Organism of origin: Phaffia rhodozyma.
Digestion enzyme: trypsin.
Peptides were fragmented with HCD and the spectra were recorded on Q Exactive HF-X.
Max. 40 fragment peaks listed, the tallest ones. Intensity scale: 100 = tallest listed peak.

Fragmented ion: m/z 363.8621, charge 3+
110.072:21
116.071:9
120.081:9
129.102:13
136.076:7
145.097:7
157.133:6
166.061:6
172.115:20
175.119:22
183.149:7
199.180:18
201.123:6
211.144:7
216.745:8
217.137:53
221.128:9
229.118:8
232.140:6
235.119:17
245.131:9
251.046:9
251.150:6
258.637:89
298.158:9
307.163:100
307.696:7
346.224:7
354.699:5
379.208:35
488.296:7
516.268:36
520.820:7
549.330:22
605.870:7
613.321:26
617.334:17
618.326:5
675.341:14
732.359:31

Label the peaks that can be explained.
mz,ion
175.119,y1
488.296,y3
617.334,y4
732.359,y5
245.131,b2
217.137,a2

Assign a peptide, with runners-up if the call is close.
- MIIDEAK(+114.04)R (99%)

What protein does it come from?
T-complex protein 1 subunit epsilon (A0A0F7SH22), residues 394 to 401.

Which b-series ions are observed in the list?
b2.

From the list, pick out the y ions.
y1, y3, y4 and y5.